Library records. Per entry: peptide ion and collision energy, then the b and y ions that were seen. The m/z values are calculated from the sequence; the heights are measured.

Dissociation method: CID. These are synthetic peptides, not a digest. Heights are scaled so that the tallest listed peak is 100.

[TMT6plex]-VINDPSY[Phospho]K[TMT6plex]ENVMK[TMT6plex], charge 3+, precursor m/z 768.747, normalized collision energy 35
BEGIN PEAKS
329.239: 5.0 = b1
376.276: 6.0 = y1
442.323: 4.0 = b2
507.316: 5.0 = y2
556.366: 3.0 = b3
603.868: 2.0 = y6++
606.385: 2.0 = y3
671.393: 62.0 = b4
720.428: 12.0 = y4
725.383: 5.0 = y7++
728.386: 5.0 = b8++
792.907: 2.0 = b9++
817.425: 100.0 = y9++
849.470: 5.0 = y5
874.938: 3.0 = y10++
899.463: 4.0 = b11++
931.960: 2.0 = y11++
964.983: 2.0 = b12++
988.502: 8.0 = y12++
END PEAKS

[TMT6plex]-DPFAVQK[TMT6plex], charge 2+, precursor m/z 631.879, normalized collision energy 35
BEGIN PEAKS
345.197: 66.0 = b1
376.276: 14.0 = y1
442.250: 2.0 = b2
459.784: 4.0 = y6++
504.334: 22.0 = y2
589.318: 13.0 = b3
603.403: 25.0 = y3
660.355: 14.0 = b4
674.440: 14.0 = y4
759.424: 17.0 = b5
821.508: 4.0 = y5
887.482: 6.0 = b6
918.561: 100.0 = y6
END PEAKS

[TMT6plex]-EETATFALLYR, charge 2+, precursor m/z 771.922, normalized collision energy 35
BEGIN PEAKS
338.182: 6.0 = y2
359.213: 42.0 = b1
451.266: 10.0 = y3
488.255: 51.0 = b2
528.298: 1.0 = y9++
564.350: 10.0 = y4
589.303: 28.0 = b3
635.388: 13.0 = y5
660.340: 29.0 = b4
761.388: 22.0 = b5
782.456: 16.0 = y6
883.504: 28.0 = y7
908.456: 29.0 = b6
954.541: 37.0 = y8
979.493: 100.0 = b7
1055.588: 81.0 = y9
1092.578: 74.0 = b8
1184.631: 56.0 = y10
1205.661: 43.0 = b9
1368.725: 21.0 = b10
END PEAKS